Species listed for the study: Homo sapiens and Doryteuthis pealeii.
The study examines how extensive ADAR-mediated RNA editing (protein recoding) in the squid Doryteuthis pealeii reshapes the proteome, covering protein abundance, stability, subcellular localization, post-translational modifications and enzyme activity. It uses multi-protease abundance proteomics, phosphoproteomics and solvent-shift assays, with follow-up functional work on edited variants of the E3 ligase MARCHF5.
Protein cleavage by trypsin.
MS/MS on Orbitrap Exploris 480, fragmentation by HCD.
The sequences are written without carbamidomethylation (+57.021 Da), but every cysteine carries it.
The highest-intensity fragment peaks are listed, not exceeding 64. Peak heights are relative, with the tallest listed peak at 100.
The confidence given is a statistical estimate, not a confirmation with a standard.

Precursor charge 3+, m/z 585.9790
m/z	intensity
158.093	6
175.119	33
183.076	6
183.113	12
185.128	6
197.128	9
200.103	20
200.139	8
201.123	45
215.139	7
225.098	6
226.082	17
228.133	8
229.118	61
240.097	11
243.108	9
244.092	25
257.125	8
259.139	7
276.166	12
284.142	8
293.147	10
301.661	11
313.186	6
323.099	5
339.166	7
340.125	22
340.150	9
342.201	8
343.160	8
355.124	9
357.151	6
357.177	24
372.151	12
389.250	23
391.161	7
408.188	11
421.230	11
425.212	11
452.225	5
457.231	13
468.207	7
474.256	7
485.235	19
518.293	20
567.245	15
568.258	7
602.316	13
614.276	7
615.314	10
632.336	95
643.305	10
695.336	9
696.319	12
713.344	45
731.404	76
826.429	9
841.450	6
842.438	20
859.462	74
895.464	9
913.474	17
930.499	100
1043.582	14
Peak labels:
m/z 930.499: y(8)
m/z 632.336: y(5)
m/z 731.404: y(6)
m/z 859.462: y(7)
m/z 229.118: b(2)
m/z 201.123: a(2)
m/z 713.344: b(6)
m/z 175.119: y(1)
m/z 244.092: internal DQ
m/z 357.177: internal LDQ
m/z 389.250: y(3)
m/z 200.103: internal AQ
m/z 518.293: y(4)
m/z 842.438: y(7)-NH3
m/z 485.235: internal LDQQ
m/z 913.474: y(8)-NH3
m/z 1043.582: y(9)
m/z 457.231: b(4)
m/z 372.151: internal DQQ
m/z 276.166: y(2)
m/z 696.319: b(6)-NH3
m/z 421.230: y(7)-H2O++
m/z 615.314: y(5)-NH3
m/z 826.429: b(7)
m/z 197.128: internal LT-H2O
m/z 695.336: b(6)-H2O
m/z 257.125: internal QQ
m/z 342.201: b(3)
m/z 200.139: internal QV-CO
m/z 343.160: internal VNE
m/z 228.133: internal QV
m/z 259.139: y(2)-NH3
m/z 568.258: b(5)-NH3
m/z 215.139: internal LT
m/z 313.186: internal QIA
m/z 158.093: y(1)-NH3
m/z 841.450: y(7)-H2O
m/z 185.128: internal IA
Top hit: VELDQQIAQVNELTR
Confidence in the match: 99%
Other possibilities: none in contention
Intensity explained: 78%
Bonds covered: 12 of 14
Precursor neutral mass: 1754.915 Da
Order not shown by the fragments: V1-E2